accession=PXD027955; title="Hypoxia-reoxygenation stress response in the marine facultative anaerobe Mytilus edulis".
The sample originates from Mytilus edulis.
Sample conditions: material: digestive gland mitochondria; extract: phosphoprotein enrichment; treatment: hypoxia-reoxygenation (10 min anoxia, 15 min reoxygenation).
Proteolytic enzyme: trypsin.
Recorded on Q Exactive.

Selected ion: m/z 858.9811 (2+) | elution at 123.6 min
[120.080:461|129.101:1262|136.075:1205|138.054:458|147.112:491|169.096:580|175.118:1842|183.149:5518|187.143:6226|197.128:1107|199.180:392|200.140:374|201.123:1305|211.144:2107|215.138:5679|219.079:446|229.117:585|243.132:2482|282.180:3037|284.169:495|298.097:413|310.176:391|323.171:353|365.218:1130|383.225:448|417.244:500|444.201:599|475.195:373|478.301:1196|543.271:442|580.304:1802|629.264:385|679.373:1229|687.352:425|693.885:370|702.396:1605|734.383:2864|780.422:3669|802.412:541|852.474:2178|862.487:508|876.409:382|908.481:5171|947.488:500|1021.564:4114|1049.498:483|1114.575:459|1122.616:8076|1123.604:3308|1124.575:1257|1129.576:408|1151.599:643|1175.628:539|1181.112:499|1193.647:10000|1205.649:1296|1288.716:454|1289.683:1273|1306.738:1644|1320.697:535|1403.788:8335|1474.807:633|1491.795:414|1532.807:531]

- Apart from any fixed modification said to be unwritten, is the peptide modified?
  No reportable modification.

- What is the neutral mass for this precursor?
  1715.948 Da. Working: subtract the proton mass 1.00728 from the m/z, then multiply by 2.

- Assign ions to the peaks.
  [(175.118, "y(1) +R"), (417.244, "y(3) +LE"), (580.304, "y(4) +Y"), (679.373, "y(5) +V"), (780.422, "y(6) +T"), (908.481, "y(7) +Q"), (1021.564, "y(8) +L"), (1122.616, "y(9) +T"), (1193.647, "y(10) +A"), (1306.738, "y(11) +I"), (1403.788, "y(12) +P"), (702.396, "y(12)²⁺"), (1474.807, "y(13) +A"), (243.132, "b(2) +EL"), (1175.628, "y(10)-H2O"), (1288.716, "y(11)-H2O"), (693.885, "y(12)-NH3²⁺"), (215.138, "a(2)"), (169.096, "AP internal"), (183.149, "PI-CO internal"), (201.123, "TV internal"), (211.144, "PI internal"), (282.180, "LAP internal"), (383.225, "PIAT internal"), (136.075, "immonium Y")]

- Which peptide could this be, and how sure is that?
  ELAPIATLQTVYLER [99%]

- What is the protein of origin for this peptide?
  PPP1R7 (MEDL_52783, A0A8S3UE53), residues 306 to 320; number of other genes with the same peptide: 1.

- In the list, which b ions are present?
  b2.